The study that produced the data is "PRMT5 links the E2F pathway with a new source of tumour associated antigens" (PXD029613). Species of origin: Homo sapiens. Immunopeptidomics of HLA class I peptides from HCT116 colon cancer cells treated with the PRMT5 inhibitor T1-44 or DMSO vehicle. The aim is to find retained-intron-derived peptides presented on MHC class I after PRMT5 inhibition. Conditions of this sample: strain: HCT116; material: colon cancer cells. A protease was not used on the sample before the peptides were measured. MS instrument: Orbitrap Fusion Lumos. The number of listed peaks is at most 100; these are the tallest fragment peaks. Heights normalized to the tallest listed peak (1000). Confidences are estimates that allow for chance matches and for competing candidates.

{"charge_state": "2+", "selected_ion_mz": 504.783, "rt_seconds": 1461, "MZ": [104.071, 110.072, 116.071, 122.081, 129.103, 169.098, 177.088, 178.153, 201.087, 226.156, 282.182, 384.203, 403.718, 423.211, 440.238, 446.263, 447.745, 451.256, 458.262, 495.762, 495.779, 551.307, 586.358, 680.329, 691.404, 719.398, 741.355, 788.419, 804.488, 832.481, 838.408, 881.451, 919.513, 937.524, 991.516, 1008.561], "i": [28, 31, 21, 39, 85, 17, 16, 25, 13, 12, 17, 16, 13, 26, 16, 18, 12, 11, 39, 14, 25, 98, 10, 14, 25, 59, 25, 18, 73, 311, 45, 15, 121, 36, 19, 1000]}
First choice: REHKPALSA [very strong]
Modified residues: none | Molecular formula: C43H73N15O13 | Calculated monoisotopic mass: 1007.5512 Da | Bonds covered: 5 of 8 | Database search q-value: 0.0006 | Species: Homo sapiens | Measured neutral mass: 1007.551 Da | Order not fixed by the main ion series: R1-H3, P5-A6
Peak identities: 1008.561 [p]; 832.481 [b7]; 919.513 [b8]; 551.307 [b4]; 804.488 [a7]; 719.398 [b6]; 458.262 [y5]; 110.072 [imm(H)]; 423.211 [b3]; 495.779 [p-H2O²⁺]; 691.404 [a6]; 282.182 [int(PAL)]; 177.088 [y2]; 451.256 [b8-H2O²⁺]; 586.358 [y6]